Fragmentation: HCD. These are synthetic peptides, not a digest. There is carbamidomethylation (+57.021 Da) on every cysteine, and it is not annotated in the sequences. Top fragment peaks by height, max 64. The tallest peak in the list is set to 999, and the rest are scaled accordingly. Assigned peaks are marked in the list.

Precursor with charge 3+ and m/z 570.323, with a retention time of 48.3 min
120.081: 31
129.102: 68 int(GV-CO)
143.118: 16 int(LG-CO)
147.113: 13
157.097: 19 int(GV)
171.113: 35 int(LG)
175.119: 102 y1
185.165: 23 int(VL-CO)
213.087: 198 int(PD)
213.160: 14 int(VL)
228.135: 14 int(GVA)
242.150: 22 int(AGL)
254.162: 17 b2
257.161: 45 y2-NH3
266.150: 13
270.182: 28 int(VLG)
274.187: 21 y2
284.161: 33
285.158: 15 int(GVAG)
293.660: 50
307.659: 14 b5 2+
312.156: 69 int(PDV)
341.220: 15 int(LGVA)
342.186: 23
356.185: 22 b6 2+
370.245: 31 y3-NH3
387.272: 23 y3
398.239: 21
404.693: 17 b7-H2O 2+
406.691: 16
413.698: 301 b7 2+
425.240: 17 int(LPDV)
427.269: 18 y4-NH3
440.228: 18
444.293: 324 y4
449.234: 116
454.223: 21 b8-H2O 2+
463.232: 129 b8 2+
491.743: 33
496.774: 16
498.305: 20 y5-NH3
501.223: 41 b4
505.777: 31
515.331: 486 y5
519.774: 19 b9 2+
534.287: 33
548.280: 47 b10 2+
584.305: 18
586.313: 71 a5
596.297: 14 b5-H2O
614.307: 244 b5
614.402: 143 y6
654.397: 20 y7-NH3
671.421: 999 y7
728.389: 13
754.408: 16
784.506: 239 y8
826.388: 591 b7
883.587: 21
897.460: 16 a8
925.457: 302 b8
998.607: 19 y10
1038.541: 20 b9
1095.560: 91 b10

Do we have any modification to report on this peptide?
Negative.

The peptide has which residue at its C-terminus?
Arginine, i.e. R.

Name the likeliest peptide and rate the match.
1. PRCSLPDVLGVAGLVR: 0.99

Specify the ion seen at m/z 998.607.
m/z 998.607: y10, the last 10 residues (DVLGVAGLVR), charge 1+.

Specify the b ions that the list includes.
b2, b4, b5, b6, b7, b8, b9 and b10.

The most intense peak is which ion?
Ion: y7. m/z: 671.421. Corresponds to the last 7 residues (GVAGLVR), charge 1+.